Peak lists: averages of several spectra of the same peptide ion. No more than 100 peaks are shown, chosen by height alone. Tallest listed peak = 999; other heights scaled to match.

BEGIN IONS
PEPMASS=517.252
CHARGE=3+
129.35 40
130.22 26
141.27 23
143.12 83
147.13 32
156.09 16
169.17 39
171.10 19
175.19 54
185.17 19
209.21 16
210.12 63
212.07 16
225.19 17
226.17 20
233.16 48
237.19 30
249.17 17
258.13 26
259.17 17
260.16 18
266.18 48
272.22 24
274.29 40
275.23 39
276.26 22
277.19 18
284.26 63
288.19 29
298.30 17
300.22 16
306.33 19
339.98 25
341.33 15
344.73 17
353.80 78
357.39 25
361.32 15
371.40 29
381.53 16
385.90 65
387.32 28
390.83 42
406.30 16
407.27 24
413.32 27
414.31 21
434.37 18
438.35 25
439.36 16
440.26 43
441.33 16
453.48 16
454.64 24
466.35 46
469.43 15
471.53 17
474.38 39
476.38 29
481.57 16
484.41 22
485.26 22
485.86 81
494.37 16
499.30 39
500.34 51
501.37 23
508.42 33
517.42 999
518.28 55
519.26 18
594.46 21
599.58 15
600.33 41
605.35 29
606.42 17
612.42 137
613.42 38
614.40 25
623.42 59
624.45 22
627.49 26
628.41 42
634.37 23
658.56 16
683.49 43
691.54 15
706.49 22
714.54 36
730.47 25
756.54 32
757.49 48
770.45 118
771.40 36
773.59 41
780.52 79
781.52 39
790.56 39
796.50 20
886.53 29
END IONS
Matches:
1. GIVHSEM[Oxidation]PAGDGVHK (very strong, 99%)
Chemical formula: C65H104N20O22S
Calculated monoisotopic mass: 1548.7355 Da
Explained intensity: 26%
Order not fixed by the main ion series: G1-I2, V3-H4, G10-D11, G12-V13
Marked peaks:
ion	m/z
y6+	612.42
b7+	770.45
a2+	143.12
y8+	780.52
b7++	385.90
y2+	284.26
b6+	623.42
y2-H2O+	266.18
y4+	440.26
y7+	683.49
y8++	390.83
y8+ iso1	781.52
y6+ iso1	613.42
b7+ iso1	771.40
y1+	147.13
b5-H2O+	476.38
b6-H2O+	605.35
b4+	407.27
b6+ iso1	624.45
b2+	171.10
b8++	434.37
b5+	494.37
y4+ iso1	441.33

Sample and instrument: Biological source: Zea mays. Peptide fragmentation: HCD. Fragment m/z values are accurate only to about 0.5.